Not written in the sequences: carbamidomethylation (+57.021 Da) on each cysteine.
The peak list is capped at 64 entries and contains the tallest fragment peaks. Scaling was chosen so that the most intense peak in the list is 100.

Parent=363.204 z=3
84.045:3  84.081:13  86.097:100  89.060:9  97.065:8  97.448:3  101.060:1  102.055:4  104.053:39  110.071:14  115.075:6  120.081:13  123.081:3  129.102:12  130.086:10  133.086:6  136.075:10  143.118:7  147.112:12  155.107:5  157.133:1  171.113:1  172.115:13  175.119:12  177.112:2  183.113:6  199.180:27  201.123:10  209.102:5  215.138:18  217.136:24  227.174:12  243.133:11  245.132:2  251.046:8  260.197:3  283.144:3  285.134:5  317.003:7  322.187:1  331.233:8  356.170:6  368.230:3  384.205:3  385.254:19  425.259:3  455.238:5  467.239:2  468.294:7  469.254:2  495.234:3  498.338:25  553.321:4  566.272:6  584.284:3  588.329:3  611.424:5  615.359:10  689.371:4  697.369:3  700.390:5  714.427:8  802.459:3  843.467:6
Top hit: MLEVFHAIK
Probability: 99%
Theoretical neutral mass: 1086.5896 Da | Share of listed intensity explained: 58% | From protein: Coatomer subunit beta (Copb1, Q9JIF7) | Position in protein: 442-450 | Organism: Mus musculus
Fragment annotation:
mz,ion
147.112,y1
260.197,y2
331.233,y3
468.294,y4
615.359,y5
714.427,y6
843.467,y7
245.132,b2
129.102,y1-H2O
130.086,y1-NH3
217.136,a2
209.102,HA internal
215.138,LE-CO internal
243.133,LE internal
285.134,FH internal
322.187,HAI internal
356.170,FHA internal
384.205,VFH internal
455.238,VFHA internal
469.254,FHAI internal
84.045,immonium E-H2O
84.081,immonium K-NH3
86.097,immonium L/I
102.055,immonium E
104.053,immonium M
110.071,immonium H
120.081,immonium F

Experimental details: Taxon: Mus musculus. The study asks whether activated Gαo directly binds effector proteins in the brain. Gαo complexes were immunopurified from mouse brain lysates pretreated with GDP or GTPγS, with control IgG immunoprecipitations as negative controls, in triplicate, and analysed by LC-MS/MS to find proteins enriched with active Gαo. Sample conditions: material: whole brain lysate immunoprecipitate; treatment: anti-Gαo IP, GTPγS; dose: 100 µM nucleotide; extract: gel plug in-gel tryptic digest. Peptides were generated by digestion with trypsin. Data were collected with HCD fragmentation on Q Exactive Plus.